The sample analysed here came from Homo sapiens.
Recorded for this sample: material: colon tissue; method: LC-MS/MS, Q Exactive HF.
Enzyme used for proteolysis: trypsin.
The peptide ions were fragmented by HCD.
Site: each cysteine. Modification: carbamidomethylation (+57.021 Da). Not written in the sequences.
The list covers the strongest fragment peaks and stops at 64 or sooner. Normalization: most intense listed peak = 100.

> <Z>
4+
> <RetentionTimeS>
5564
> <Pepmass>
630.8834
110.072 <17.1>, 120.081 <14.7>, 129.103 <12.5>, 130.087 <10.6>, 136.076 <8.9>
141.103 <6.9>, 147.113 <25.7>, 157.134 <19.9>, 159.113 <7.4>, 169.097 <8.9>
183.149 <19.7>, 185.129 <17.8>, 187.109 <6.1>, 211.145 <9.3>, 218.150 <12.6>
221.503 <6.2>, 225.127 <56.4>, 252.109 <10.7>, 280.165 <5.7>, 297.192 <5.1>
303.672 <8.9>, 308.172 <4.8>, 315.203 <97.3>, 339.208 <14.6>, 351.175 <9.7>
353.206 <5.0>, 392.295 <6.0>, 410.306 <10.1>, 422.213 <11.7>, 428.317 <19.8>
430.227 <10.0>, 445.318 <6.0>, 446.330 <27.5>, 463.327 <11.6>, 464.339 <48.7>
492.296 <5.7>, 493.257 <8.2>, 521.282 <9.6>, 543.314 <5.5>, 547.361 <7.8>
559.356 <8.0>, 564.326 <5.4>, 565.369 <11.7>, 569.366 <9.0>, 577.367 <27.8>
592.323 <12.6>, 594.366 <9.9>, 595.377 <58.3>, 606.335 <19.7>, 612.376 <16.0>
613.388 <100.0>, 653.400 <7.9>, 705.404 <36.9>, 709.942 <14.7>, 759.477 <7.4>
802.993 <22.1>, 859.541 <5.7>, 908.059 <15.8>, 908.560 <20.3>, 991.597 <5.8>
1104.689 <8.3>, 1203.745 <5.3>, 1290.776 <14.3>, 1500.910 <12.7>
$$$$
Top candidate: IAAVHNVPLSVLIRPLPSVLDPAK via the M+1 peak, 90%
PTMs: none
Elemental formula: C117H199N31O30
Theoretical neutral mass: 2518.4999 Da
Intensity explained: 42%
Cleavages seen: 14 of 23
Source protein: Sulfiredoxin-1 (SRXN1, Q9BYN0)
Species: Homo sapiens
Measured neutral mass: 2519.504 Da (M+1 peak)
Order not fixed by the main ion series: I1-A2, A3-H5, I13-V19
Fragment assignments:
110.072  Imm-H
129.103  y1-18
130.087  y1-17
147.113  y1
157.134  a2
185.129  b2
218.150  y2
297.192  y3-18
303.672  b6^2
308.172  internal AVH
315.203  y3
351.175  internal VHN
353.206  b7^2
422.213  internal AVHN
430.227  y4
492.296  b5
543.314  y5
606.335  b6
653.400  y12^2
705.404  b7
709.942  y13^2
759.477  y14^2
802.993  y15^2
859.541  y16^2
908.059  y17^2
908.560  y17^2 isotope
1500.910  y14-17